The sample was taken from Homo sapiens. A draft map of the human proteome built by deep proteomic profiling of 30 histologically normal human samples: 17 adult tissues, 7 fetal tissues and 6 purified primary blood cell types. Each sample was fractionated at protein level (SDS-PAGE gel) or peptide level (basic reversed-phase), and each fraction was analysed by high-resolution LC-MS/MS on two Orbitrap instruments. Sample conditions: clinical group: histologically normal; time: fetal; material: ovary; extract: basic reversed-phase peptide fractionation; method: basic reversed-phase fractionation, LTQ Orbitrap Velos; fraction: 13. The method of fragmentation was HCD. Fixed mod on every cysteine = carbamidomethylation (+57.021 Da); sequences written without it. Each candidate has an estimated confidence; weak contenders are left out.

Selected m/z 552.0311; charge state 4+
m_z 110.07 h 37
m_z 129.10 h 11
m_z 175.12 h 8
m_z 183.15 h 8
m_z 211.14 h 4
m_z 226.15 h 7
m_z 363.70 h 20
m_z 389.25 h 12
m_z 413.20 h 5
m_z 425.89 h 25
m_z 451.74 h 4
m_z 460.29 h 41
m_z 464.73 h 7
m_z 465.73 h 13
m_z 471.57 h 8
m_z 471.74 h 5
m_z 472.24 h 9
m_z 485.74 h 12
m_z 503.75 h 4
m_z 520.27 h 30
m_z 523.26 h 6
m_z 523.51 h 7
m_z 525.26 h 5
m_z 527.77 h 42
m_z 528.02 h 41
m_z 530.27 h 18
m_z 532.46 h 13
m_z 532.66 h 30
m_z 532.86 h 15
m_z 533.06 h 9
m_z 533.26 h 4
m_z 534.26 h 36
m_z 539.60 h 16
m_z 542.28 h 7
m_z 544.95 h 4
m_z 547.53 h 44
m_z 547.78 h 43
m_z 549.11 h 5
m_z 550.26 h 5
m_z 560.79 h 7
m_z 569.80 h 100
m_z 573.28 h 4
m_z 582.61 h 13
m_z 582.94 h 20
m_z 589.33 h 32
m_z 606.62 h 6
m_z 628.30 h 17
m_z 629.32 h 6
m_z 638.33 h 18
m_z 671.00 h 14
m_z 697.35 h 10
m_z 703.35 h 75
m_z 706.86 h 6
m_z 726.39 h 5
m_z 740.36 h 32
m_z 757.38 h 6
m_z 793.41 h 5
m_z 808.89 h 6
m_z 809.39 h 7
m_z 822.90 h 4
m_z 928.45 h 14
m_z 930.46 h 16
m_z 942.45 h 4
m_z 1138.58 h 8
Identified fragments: {"imm H": 110.07, "y1": 175.12, "int(PI-CO)": 183.15, "int(PI)": 211.14, "int(PK)": 226.15, "y6++": 363.70, "y3": 389.25, "int(PISD)": 413.20, "y11+++": 425.89, "y4": 460.29, "y8++": 464.73, "b8++": 465.73, "y12+++": 471.57, "b9-H2O++": 525.26, "y18++++": 527.77, "y18++++ iso1": 528.02, "b9++": 534.26, "b14+++": 539.60, "p-H2O++++": 547.53, "p-NH3++++": 547.78, "int(PISDH)": 550.26, "y10-H2O++": 560.79, "y10++": 569.80, "b15+++": 582.61, "b15+++ iso1": 582.94, "y5": 589.33, "y16+++": 628.30, "y11-H2O++": 629.32, "y11++": 638.33, "y17+++": 671.00, "y18+++": 703.35, "y12++": 706.86, "y6": 726.39, "b13++": 740.36, "y13++": 757.38, "b7": 793.41, "b14++": 808.89, "b14++ iso1": 809.39, "y14++": 822.90, "y8": 928.45, "b8": 930.46, "y10": 1138.58}
Likeliest peptide: PPKTHMTHHPISDHEATLR (0.99)
Elemental formula: C95H149N31O28S
Intensity explained: 79%
Bonds covered: 14 of 18
Measured neutral mass: 2204.095 Da
Residues whose order the peaks leave open: T4-H5, P10-I11, S12-D13, T17-L18